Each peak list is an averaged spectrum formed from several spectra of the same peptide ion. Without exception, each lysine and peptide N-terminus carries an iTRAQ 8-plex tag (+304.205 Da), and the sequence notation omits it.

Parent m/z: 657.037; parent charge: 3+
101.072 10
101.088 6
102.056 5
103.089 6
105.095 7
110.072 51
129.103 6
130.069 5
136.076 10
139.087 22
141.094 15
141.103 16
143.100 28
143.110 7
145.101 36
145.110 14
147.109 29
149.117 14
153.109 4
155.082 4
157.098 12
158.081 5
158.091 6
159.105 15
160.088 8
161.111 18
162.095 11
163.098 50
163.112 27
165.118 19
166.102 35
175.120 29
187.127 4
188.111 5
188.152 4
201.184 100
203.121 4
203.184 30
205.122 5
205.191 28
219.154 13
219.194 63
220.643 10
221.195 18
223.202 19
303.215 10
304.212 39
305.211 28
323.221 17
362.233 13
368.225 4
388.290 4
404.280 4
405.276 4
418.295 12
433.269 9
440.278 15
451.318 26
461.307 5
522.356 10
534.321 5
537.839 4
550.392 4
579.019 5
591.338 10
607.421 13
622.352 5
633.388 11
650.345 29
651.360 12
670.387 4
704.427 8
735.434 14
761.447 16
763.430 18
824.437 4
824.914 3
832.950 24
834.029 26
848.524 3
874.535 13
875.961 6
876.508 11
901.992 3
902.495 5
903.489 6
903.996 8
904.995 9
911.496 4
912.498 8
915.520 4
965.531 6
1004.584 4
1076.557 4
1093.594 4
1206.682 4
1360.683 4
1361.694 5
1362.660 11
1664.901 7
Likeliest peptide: Q(pyro)AYILQNEDKR 99%
Mods: cyclisation to pyroglutamate on Q1
Monoisotopic mass: 1968.0890 Da
Share of listed intensity explained: 20%
What each peak is: 101.07 immonium Q; 102.06 immonium E; 136.08 immonium Y; 158.09 y1-NH3; 175.12 y1; 304.21 y2^2+; 305.21 tag ion; 607.42 y2; 622.35 a3; 650.35 b3; 651.36 p-NH3^3+; 704.43 y3-H2O; 735.43 a4; 763.43 b4; 848.52 a5; 876.51 b5; 965.53 y5; 1004.58 b6; 1076.56 y6-NH3; 1093.59 y6; 1206.68 y7; 1362.66 b9

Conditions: organism=Escherichia coli. Peptides were fragmented with HCD.